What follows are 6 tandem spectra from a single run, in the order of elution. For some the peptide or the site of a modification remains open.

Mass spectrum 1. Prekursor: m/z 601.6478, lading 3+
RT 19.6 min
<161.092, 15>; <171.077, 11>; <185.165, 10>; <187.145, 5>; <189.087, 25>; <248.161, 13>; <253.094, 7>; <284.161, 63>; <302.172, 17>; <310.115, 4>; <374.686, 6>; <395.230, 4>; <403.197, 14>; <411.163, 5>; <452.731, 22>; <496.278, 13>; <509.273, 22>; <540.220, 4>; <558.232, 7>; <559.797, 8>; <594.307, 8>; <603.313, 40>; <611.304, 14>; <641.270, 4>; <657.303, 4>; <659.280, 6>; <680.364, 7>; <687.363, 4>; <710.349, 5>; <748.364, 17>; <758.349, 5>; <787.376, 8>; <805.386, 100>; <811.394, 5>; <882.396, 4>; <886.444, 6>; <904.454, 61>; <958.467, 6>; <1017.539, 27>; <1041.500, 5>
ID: ISTQHAEDIKYEQLK (40%)
Observed mass: 1801.922 Da
Identified fragments: b3-18 at 284.161, b3 at 302.172, y5 at 680.364, y11^2 at 687.363, b8 at 882.396

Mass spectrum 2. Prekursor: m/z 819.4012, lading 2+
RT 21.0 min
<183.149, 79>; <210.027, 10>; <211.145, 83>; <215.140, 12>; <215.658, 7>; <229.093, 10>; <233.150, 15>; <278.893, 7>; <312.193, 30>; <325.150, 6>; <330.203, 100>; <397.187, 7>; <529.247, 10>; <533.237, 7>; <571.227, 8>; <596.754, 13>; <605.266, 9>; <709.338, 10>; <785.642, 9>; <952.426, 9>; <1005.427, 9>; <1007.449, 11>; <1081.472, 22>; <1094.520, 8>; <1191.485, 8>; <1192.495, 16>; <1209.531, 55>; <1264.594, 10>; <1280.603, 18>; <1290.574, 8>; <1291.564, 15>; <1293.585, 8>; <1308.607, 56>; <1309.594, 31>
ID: NNSVQGHNTEQVPLT (90%)
Modifications: none
Precursor error: +4.5 ppm
Observed mass: 1636.788 Da
Stretches of unproven order: S3-T9, L14-T15
Identified fragments: PL-28 internal at 183.149, PL internal at 211.145, y2-18 at 215.140, b2 at 229.093, y2 at 233.150, y3-18 at 312.193, y3 at 330.203, b4-18 at 397.187, b11-17^2 at 596.754, b11^2 at 605.266, b9 at 952.426, b10 at 1081.472, b11-17 at 1192.495, b11 at 1209.531, a12 at 1280.603, b12-18 at 1290.574, b12-17 at 1291.564, b12 at 1308.607

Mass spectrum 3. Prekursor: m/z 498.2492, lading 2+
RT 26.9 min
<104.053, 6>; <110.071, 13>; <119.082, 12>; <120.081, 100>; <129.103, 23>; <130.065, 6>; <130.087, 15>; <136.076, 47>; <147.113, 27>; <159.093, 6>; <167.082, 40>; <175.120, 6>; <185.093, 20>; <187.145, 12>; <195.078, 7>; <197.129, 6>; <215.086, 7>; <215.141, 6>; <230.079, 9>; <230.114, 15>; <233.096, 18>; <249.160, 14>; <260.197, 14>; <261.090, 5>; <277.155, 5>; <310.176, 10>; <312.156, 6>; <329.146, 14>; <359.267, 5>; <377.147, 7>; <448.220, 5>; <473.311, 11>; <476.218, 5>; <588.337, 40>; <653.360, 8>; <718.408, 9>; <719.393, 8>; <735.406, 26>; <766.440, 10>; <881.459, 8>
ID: EMFN[Deamidated]NVLK (90%) or EMFNN[Deamidated]VLK (5%)
Same sequence; the site is what is uncertain.
Modifications: deamidation on N4
Precursor error: +4.5 ppm
Observed mass: 994.484 Da
Stretches of unproven order: E1-M2
Identified fragments (top candidate): M immonium at 104.053, F immonium at 120.081, y1-18 at 129.103, y1-17 at 130.087, y1 at 147.113, N[Deamidated]N internal at 230.079, a2 at 233.096, y2 at 260.197, b2 at 261.090, N[Deamidated]NV internal at 329.146, y3 at 359.267, FN[Deamidated]N internal at 377.147, y4 at 473.311, FN[Deamidated]NV internal at 476.218, y5 at 588.337, y6 at 735.406

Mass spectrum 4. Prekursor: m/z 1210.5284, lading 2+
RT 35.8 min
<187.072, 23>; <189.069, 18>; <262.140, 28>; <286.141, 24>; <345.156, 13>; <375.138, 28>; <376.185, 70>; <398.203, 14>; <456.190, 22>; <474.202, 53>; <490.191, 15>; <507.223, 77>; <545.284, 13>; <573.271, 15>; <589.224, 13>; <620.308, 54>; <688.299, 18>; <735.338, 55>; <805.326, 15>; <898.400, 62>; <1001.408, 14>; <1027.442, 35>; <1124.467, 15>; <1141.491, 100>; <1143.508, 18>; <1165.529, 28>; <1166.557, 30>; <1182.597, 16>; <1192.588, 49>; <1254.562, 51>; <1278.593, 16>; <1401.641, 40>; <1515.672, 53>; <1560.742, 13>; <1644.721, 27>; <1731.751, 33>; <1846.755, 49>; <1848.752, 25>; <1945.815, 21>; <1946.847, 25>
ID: VGMGEVDSENFINEYDIMNDK as its M+1 isotope (99%)
Modifications: none
Observed mass: 2419.042 Da (M+1 peak)
Stretches of unproven order: V1-G4, D20-K21
Identified fragments: GE internal at 187.072, GM internal at 189.069, y2 at 262.140, GEV internal at 286.141, b4 at 345.156, y3 at 376.185, b5-18 at 456.190, b5 at 474.202, y4-17 at 490.191, y4 at 507.223, b6 at 573.271, y5 at 620.308, b7 at 688.299, y6 at 735.338, y7 at 898.400, b10-17 at 1001.408, y8 at 1027.442, y9-17 at 1124.467, y9 at 1141.491, y10 at 1254.562, y11 at 1401.641, y12 at 1515.672, y13 at 1644.721, y14 at 1731.751, y15 at 1846.755, y16 at 1945.815

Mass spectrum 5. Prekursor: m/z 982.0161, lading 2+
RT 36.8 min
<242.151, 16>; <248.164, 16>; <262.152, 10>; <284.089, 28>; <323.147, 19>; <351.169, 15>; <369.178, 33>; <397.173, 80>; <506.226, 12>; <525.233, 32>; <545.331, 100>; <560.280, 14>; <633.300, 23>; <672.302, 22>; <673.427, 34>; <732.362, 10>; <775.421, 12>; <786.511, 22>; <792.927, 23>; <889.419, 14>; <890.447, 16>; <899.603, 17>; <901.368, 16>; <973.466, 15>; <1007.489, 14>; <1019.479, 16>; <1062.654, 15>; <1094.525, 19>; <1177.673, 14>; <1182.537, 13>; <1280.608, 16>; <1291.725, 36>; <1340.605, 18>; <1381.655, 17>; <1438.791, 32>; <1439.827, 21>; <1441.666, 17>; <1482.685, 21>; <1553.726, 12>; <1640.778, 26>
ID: EN[Ammonia-loss]GLQFNDYLLKPSITK (55%) or ENGLQ[Ammonia-loss]FNDYLLKPSITK (20%)
Same sequence; the site is what is uncertain.
Observed mass: 1962.018 Da
Identified fragments (top candidate): LQ internal at 242.151, y2 at 248.164, b3 at 284.089, a4 at 369.178, b4 at 397.173, NDYL internal at 506.226, b5 at 525.233, y5 at 545.331, b6 at 672.302, y6 at 673.427, y13-17^2 at 775.421, y7 at 786.511, y8 at 899.603, b8 at 901.368, y9 at 1062.654, y10 at 1177.673, y11 at 1291.725, y12 at 1438.791

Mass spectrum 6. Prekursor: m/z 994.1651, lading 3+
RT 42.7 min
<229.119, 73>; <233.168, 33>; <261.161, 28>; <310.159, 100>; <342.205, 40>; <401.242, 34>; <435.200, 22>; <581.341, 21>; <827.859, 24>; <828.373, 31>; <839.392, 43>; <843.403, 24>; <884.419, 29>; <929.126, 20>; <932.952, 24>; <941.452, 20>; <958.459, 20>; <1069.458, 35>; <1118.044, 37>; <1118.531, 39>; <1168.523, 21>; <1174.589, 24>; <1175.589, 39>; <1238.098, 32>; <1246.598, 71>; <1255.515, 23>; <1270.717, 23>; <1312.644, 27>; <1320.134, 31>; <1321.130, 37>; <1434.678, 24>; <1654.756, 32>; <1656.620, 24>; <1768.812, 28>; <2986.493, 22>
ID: IDIFGSLK[Biotin]ILDENKVDDTSFNNEK (40%)
Observed mass: 2979.473 Da
Identified fragments: b2 at 229.119, b3 at 342.205, y14^2 at 827.859, y7 at 839.392, y15^2 at 884.419, y9 at 1069.458, y17^2 at 1118.044, y10 at 1168.523, y18^2 at 1174.589, y20-17^2 at 1238.098, y20^2 at 1246.598, y21^2 at 1320.134, y14 at 1654.756

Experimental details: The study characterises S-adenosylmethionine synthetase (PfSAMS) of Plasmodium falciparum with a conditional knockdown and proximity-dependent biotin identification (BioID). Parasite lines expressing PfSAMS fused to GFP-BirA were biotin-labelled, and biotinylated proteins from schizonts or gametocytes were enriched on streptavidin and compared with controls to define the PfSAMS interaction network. The sample: organism: Plasmodium falciparum; strain: NF54; extract: streptavidin pull-down of biotinylated proteins; method: nanoLC-MS/MS Orbitrap Exploris 480 DDA positive mode. Digested with trypsin. How were the ions fragmented? By HCD.